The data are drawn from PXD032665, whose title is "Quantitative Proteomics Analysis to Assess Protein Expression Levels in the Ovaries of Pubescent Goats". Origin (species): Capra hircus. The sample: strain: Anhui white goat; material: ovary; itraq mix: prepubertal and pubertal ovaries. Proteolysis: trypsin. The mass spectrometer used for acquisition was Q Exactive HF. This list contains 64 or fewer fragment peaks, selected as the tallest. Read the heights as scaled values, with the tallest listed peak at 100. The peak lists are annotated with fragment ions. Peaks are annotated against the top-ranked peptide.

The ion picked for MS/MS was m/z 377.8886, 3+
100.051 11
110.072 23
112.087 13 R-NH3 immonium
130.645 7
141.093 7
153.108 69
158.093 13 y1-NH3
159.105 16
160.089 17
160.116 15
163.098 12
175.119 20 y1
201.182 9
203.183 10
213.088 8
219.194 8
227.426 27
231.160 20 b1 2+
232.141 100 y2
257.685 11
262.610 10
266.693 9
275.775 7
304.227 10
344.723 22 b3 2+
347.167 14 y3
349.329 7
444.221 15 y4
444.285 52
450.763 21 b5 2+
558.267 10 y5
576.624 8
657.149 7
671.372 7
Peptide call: [iTRAQ8plex]-RLNPDGR - firm, 99%
Matched intensity: 40%
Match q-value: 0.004
Measured neutral mass: 1130.644 Da